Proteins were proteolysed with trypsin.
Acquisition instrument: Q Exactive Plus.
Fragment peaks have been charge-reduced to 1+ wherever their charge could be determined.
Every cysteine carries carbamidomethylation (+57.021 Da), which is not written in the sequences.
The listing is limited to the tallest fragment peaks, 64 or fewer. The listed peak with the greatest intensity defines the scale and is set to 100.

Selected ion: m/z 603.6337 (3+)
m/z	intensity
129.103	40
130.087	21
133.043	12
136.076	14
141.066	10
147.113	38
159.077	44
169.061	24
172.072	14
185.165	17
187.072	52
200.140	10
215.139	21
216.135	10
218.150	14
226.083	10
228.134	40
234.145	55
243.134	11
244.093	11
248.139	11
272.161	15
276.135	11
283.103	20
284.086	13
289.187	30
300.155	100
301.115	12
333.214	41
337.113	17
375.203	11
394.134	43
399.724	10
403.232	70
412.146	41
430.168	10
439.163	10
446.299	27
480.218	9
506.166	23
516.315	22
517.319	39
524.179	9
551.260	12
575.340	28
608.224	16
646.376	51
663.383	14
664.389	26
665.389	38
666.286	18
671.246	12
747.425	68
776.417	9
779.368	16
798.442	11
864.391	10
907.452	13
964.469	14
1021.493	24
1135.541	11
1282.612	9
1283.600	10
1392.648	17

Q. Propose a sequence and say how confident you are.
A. DAIVQFNGGCTAEIVSK, firm, 99%

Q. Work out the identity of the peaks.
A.
m/z 300.16: b(3)
m/z 747.43: y(7)
m/z 234.15: y(2)
m/z 187.07: b(2)
m/z 646.38: y(6)
m/z 159.08: a(2)
m/z 333.21: y(3)
m/z 228.13: internal VQ
m/z 129.10: y(1)-18
m/z 147.11: y(1)
m/z 575.34: y(5)
m/z 446.30: y(4)
m/z 169.06: b(2)-18
m/z 1021.49: y(10)
m/z 130.09: y(1)-17
m/z 215.14: y(4)-17^2
m/z 1392.65: y(13)-18
m/z 272.16: a(3)
m/z 964.47: y(9)
m/z 172.07: internal NG
m/z 907.45: y(8)
m/z 133.04: immonium C(cam)
m/z 375.20: internal VQF
m/z 248.14: internal QF-28
m/z 276.14: internal QF
m/z 243.13: internal EI
m/z 1135.54: y(11)
m/z 200.14: internal VQ-28
m/z 216.14: y(2)-18
m/z 1282.61: y(12)